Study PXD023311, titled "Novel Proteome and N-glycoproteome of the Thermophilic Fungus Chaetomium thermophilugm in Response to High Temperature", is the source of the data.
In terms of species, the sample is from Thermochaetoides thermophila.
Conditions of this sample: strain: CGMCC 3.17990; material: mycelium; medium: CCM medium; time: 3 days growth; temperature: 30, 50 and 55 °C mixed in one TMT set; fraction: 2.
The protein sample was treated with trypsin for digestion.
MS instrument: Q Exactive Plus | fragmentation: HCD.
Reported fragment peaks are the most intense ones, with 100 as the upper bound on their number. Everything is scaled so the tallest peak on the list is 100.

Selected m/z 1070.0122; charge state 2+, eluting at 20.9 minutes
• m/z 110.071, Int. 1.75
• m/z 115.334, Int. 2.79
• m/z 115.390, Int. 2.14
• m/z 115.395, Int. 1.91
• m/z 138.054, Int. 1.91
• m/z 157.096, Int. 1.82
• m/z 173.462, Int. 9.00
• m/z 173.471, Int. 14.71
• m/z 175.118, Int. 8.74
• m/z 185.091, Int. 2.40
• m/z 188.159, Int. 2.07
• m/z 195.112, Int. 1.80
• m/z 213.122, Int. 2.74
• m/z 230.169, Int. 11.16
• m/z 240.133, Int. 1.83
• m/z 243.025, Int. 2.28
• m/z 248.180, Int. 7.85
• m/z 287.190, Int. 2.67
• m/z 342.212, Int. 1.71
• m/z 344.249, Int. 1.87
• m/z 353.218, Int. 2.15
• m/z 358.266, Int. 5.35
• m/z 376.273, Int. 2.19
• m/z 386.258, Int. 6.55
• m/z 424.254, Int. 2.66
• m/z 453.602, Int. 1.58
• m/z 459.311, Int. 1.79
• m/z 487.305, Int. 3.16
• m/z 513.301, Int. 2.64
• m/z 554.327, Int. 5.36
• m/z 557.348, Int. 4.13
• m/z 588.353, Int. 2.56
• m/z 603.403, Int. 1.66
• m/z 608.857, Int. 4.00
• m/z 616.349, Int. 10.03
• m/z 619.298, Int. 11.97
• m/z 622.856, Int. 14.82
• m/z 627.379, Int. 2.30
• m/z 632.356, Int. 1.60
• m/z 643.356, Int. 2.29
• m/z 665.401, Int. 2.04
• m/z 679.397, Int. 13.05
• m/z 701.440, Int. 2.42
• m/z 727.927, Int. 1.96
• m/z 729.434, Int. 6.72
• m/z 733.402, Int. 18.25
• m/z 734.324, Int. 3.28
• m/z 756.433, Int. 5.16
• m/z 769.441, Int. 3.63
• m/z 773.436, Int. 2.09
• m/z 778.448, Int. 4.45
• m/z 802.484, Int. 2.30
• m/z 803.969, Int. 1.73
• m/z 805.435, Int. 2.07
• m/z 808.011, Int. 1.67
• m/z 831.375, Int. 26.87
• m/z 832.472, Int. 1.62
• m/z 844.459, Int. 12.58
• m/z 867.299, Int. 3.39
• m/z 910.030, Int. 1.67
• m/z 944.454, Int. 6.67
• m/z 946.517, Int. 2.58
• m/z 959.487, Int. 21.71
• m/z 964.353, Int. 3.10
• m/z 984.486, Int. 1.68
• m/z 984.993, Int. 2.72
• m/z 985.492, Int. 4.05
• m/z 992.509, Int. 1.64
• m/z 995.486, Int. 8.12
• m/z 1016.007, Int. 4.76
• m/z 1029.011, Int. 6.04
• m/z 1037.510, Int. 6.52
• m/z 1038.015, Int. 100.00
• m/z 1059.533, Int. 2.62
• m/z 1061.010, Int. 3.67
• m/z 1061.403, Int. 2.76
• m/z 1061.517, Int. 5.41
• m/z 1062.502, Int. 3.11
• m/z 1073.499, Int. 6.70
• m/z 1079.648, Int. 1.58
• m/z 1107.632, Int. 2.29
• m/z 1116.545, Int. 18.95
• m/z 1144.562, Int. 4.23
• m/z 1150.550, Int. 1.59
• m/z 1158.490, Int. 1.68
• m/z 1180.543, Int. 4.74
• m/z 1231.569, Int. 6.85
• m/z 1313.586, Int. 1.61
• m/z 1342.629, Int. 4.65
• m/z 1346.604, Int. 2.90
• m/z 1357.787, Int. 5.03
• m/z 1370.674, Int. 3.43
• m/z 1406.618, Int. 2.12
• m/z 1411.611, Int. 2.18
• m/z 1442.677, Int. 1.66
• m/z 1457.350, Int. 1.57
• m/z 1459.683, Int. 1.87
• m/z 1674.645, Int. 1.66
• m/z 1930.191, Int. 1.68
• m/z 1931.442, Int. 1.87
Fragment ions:
175.118,y1
632.356,y5
733.402,y6
1180.543,y10
287.190,b1
386.258,b2
487.305,b3
616.349,b4
729.434,b5
844.459,b6
959.487,b7
1144.562,b9
1406.618,b11
342.212,y3-NH3
1116.545,y10-CH4SO
1231.569,y11-CH4SO
1346.604,y12-CH4SO
1459.683,y13-CH4SO
1342.629,b11-CH4SO
358.266,a2
459.311,a3
588.353,a4
701.440,a5
1038.015,precursor-CH4SO++
1061.010,precursor-H2O++
230.169,intact tag
1061.517,precursor-H2O++ iso1
Putative peptide: (tmt)-GVTELDDGQM(ox)DTC(cam)IAIR, 99%
PTMs: a TMT 6/10/11-plex tag on the N-terminus, oxidation on M10 and carbamidomethylation on C13; Theoretical neutral mass: 2138.0187 Da; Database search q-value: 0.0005; Protein match: Anthranilate synthase component I-like protein (CTHT_0045450, G0S9D5); Protein positions: 683-699; Taxon: Chaetomium thermophilum; Residues the ladder does not order: G8-Q9, M10-D11, C13-I16